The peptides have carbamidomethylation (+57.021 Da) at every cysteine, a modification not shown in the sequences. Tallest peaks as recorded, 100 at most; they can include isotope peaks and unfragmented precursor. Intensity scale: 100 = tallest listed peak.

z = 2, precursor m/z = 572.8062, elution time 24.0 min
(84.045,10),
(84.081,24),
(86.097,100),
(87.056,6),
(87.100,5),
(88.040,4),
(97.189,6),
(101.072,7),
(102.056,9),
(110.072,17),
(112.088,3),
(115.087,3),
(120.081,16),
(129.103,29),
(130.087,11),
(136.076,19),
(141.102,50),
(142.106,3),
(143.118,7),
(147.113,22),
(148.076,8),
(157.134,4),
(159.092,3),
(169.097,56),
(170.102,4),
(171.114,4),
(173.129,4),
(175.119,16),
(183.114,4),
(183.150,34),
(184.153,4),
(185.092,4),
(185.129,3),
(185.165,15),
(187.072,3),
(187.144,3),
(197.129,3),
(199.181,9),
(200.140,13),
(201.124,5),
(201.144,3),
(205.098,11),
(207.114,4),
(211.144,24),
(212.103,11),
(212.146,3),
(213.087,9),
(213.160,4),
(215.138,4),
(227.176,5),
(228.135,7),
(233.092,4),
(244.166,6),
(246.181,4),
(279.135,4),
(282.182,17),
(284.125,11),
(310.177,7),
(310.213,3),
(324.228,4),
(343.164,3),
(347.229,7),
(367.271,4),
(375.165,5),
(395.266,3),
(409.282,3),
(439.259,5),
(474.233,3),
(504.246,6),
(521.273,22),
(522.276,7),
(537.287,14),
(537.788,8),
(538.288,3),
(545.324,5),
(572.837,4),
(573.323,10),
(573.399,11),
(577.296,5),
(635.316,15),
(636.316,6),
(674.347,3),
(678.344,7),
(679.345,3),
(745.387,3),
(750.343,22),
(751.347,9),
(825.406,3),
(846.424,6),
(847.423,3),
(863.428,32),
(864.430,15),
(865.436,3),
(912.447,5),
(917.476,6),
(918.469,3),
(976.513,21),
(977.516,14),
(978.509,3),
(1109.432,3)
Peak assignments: 84.081 (imm. K-NH3), 86.097 (imm. L/I), 87.056 (imm. N), 87.100 (imm. L/I isotope), 88.040 (imm. D), 129.103 (y1-H2O), 130.087 (y1-NH3), 136.076 (imm. Y), 141.102 (a2), 142.106 (a2 isotope), 147.113 (y1), 169.097 (b2), 170.102 (b2 isotope), 183.150 (int(PL-CO)), 184.153 (int(PL-CO) isotope), 199.181 (int(LI-CO)), 211.144 (int(PL)), 212.103 (int(NP)), 212.146 (int(PL) isotope), 227.176 (int(LI)), 282.182 (b3), 310.177 (y2), 324.228 (int(PLI)), 343.164 (int(IDN)), 367.271 (a4), 375.165 (int(PNY)), 395.266 (b4), 439.259 (int(PLID)), 504.246 (y4-NH3), 521.273 (y4), 522.276 (y4 isotope), 537.287 (y9 2+), 537.788 (y9 2+ isotope), 538.288 (y9 2+ 2nd isotope), 635.316 (y5), 636.316 (y5 isotope), 750.343 (y6), 751.347 (y6 isotope), 863.428 (y7), 864.430 (y7 isotope), 865.436 (y7 2nd isotope), 976.513 (y8), 977.516 (y8 isotope)
Proposed sequence: APLIDNPNYK
Match confidence: near certain
Chemical formula: C52H81N13O16
Calculated mass: 1143.5924 Da
Precursor mass error: +4.7 ppm
Order not fixed by the main ion series: P7-N8

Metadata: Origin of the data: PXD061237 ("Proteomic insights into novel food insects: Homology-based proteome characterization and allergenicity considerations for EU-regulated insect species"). Sample details: material: dried whole insect powder. The proteins were cleaved with trypsin. Instrument for these spectra: Q Exactive HF.